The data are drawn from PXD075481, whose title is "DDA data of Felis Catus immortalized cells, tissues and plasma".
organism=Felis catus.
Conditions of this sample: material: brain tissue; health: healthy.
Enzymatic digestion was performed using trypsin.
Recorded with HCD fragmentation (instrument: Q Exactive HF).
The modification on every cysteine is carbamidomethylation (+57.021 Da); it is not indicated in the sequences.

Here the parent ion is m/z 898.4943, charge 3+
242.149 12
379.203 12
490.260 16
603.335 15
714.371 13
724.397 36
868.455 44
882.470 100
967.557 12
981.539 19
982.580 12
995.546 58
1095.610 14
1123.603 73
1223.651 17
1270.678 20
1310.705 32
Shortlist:
* RLPEIDSALQFISEIIHQLTNQK - high
Mods: none; Precursor error: +2.3 ppm; From protein: Tripartite motif-containing protein 2 (TRIM2, A0ABI7ZAH0); Taxon: Felis catus; Precursor neutral mass: 2692.461 Da; Order not fixed by the main ion series: R1-D6, S7-A8, E14-I15, H17-Q18, T20-K23
What each peak is: internal-LQ at 242.149, internal-IHQ at 379.203, y4+ at 490.260, y5+ at 603.335, y6-NH3+ at 714.371, b6+ at 724.397, y7+ at 868.455, b8+ at 882.470, a9+ at 967.557, y8+ at 981.539, b9+ at 995.546, a10+ at 1095.610, b10+ at 1123.603, y10+ at 1223.651, b11+ at 1270.678, y11+ at 1310.705